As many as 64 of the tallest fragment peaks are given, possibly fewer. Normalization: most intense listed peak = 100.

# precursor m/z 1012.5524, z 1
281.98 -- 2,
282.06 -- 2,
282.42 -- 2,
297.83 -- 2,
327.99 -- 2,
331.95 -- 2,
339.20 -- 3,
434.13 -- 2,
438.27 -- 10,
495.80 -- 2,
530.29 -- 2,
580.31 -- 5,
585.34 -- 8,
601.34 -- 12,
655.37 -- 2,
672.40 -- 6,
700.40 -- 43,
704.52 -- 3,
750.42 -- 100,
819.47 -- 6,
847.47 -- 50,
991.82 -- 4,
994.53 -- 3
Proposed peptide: VYPGIAVFF, 50%; or VYPGLAVFF, 50%
Measured neutral mass: 1011.545 Da
Peak annotations (first sequence):
- 438.27: int(PGIAV)
- 585.34: int(PGIAVF)
- 601.34: b6
- 700.40: b7
- 750.42: y7
- 847.47: b8
- 994.53: prec-H2O

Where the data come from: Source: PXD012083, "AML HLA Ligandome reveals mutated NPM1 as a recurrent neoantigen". Species: Homo sapiens. Conditions of this sample: material: peripheral blood mononuclear cells; clinical group: acute myeloid leukemia; extract: HLA-bound peptides (immunoprecipitation). Take into account that no protease digestion was applied to these peptides. Fragmentation by CID.